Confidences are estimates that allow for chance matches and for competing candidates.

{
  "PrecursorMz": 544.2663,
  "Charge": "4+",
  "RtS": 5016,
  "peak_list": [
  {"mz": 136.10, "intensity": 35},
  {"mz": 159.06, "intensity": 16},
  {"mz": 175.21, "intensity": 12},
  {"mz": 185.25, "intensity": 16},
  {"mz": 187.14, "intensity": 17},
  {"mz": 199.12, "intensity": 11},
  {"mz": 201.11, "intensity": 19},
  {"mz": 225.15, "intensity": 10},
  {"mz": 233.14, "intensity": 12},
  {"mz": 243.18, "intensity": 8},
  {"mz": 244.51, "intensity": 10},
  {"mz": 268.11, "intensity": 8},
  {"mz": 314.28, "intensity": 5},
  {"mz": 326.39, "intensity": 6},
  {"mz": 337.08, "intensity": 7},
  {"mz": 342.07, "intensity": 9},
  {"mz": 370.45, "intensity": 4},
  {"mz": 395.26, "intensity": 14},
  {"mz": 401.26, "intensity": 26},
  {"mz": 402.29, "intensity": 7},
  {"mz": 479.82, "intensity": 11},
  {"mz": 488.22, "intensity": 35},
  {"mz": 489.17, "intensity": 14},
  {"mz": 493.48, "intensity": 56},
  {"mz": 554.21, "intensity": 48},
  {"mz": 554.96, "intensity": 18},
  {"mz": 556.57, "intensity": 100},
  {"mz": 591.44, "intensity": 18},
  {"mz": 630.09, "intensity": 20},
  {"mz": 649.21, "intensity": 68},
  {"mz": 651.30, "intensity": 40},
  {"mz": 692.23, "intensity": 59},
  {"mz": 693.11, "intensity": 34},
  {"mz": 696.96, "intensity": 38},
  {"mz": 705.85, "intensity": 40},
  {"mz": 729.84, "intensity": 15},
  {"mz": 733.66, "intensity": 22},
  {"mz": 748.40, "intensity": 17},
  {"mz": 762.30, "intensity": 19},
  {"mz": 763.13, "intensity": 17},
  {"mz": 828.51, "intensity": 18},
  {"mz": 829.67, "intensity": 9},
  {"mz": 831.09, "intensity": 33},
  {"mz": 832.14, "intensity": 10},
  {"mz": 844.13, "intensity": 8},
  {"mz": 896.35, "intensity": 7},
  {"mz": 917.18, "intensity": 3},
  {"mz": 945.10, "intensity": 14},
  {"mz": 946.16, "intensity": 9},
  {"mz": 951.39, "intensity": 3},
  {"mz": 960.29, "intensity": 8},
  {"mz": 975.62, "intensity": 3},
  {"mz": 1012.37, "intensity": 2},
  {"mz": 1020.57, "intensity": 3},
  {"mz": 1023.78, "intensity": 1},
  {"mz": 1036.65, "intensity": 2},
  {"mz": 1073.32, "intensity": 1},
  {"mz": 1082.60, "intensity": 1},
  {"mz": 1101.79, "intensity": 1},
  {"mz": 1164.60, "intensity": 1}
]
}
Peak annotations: 175.21 [y1 +R]; 401.26 [y3 +PE]; 201.11 [y3++]; 488.22 [y4 +S]; 651.30 [y5 +Y]; 326.39 [y5++]; 945.10 [y17++]; 187.14 [b2 +VS]; 649.21 [b6]; 705.85 [b14++]; 762.30 [b15++ +L]; 844.13 [b16++ +Y]; 268.11 [b3-H2O]; 696.96 [b14-H2O++]; 159.06 [a2]; 136.10 [Imm-Y]; 402.29 [y3 isotope]; 489.17 [y4 isotope]
Candidates:
1) VSVVEPGNFIAATSLYSPER, carrying a calcium ion in place of two protons (+37.947 Da) at an undetermined site (prob. 40%)
2) another sequence or form (prob. 60%)

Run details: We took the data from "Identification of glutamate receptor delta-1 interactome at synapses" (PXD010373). Derived from Mus musculus. Protease for the digest: trypsin. Note that the data were acquired on Orbitrap Fusion Lumos with HCD fragmentation. Low-resolution MS/MS; allow 0.5 m/z on fragment masses.